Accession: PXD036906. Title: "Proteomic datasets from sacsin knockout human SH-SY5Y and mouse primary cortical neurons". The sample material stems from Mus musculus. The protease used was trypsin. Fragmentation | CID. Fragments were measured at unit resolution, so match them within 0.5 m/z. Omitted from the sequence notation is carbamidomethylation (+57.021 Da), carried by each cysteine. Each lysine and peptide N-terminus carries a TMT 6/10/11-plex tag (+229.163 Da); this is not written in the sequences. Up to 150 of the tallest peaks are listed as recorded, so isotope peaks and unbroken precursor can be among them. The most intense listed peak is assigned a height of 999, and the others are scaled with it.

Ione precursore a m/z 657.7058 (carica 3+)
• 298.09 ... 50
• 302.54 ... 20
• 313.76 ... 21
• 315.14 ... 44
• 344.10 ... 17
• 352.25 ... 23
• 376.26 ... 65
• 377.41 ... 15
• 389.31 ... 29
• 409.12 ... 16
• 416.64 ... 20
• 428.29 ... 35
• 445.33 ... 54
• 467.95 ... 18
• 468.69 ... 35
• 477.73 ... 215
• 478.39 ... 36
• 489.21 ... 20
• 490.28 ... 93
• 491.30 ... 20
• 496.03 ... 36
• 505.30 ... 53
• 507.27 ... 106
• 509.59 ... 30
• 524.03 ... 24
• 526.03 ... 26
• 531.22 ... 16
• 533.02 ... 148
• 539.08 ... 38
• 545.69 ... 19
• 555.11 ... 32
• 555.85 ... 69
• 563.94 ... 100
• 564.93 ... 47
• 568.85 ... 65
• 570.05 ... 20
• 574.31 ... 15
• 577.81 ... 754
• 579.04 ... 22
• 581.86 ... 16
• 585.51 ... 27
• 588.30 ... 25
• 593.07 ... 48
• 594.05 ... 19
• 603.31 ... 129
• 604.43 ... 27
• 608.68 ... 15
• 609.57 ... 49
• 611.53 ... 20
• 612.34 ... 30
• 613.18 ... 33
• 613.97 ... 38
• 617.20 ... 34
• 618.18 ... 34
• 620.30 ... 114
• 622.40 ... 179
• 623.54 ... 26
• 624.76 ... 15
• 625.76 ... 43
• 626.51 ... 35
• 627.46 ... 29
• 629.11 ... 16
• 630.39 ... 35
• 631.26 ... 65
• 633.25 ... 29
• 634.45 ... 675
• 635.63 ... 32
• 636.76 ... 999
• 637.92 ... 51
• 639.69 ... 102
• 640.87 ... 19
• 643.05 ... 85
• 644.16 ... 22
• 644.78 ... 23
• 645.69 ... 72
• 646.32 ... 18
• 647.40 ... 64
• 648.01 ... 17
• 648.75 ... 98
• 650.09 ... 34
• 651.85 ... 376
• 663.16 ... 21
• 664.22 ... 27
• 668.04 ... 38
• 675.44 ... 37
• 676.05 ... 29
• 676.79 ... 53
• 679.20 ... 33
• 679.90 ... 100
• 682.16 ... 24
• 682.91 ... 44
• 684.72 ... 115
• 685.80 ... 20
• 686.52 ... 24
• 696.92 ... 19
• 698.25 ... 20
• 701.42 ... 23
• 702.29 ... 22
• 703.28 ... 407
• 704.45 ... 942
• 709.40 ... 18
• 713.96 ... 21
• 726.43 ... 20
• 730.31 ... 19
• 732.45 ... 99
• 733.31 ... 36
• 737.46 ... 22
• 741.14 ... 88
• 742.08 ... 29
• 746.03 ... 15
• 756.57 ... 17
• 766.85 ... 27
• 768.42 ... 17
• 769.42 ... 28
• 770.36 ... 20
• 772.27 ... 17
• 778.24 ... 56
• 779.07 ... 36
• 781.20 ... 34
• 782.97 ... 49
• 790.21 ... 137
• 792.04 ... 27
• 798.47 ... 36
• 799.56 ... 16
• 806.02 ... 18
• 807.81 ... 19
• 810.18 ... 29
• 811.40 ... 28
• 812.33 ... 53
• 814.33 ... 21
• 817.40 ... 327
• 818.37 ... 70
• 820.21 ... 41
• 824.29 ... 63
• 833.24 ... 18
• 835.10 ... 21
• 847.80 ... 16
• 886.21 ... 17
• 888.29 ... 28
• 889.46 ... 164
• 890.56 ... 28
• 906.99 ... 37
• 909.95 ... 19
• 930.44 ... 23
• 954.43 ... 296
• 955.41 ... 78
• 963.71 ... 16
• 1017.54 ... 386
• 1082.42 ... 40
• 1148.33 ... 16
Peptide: NYPVWQHITLTTLR
Certainty: very strong, 99%
Chemical formula: C89[13C]4H144N23[15N]O23
Mass error: +0.8 ppm
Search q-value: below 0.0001
Protein: Leucine--tRNA ligase, cytoplasmic (Lars1, Q8BMJ2)
Location: 945-958
Measured neutral mass: 1970.096 Da
Residues whose order the peaks leave open: N1-Y2, P3-V4, T12-R14
Fragment ions:
- 389.31: y_3
- 477.73: y_8++
- 490.28: y_4
- 491.30: y_4 iso1
- 507.27: b_2
- 533.02: y_9-H2O++
- 577.81: b_7++
- 603.31: y_5
- 634.45: b_8++
- 651.85: p-H2O+++
- 684.72: y_11++ or b_9++
- 703.28: b_4
- 704.45: y_6
- 732.45: b_10-H2O++
- 817.40: y_7
- 818.37: y_7 iso1
- 889.46: b_5
- 890.56: b_5 iso1
- 954.43: y_8
- 955.41: y_8 iso1
- 1017.54: b_6